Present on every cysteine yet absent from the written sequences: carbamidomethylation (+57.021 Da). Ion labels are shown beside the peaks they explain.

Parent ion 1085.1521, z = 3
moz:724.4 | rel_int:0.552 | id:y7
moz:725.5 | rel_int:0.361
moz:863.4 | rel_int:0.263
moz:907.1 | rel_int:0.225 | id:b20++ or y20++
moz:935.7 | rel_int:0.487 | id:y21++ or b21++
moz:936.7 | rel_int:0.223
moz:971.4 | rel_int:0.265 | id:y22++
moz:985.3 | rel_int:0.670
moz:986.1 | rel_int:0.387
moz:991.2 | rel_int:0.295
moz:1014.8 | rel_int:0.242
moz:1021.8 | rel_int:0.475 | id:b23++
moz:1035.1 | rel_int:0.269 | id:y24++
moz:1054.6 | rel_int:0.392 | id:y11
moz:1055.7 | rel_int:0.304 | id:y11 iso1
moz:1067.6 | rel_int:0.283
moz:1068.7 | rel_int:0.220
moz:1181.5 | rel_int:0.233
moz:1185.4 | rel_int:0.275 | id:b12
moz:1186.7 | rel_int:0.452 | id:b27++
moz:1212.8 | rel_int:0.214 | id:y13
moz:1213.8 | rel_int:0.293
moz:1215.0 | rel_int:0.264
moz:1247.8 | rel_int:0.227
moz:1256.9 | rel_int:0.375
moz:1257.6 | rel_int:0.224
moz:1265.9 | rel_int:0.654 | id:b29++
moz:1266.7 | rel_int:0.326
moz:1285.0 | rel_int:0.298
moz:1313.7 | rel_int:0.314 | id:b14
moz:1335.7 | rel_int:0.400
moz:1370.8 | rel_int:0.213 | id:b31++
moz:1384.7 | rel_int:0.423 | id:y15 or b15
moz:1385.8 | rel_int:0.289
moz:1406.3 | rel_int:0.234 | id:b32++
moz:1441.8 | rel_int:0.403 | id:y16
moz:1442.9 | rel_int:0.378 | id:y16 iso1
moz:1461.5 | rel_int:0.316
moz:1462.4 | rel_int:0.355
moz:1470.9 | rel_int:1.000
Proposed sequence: THVATSASADDEGAAGNGEAGGDGTGDGTPLAQPAK
P(correct): 90%
Formula: C130H205N41O57
Matched intensity: 46%
Cleavages seen: 9 of 35
Taxon: Chlamydomonas reinhardtii
Neutral mass: 3252.434 Da

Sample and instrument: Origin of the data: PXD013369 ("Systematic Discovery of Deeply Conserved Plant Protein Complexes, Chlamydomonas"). Sample organism: Chlamydomonas reinhardtii. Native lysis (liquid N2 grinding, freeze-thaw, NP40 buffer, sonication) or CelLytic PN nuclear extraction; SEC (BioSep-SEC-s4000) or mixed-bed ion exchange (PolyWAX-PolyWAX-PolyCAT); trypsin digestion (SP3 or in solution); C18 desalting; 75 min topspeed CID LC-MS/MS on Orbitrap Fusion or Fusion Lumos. Sample conditions: run type: fraction series; strain: UTEX 2337 (cell wall-less); material: whole cells; extract: nuclear extract (CelLytic PN kit); method: size exclusion fractionation (BioSep-SEC-s4000), Orbitrap Fusion; fraction: 27. Protease for the digest: trypsin. Fragment tolerance: 0.5 m/z.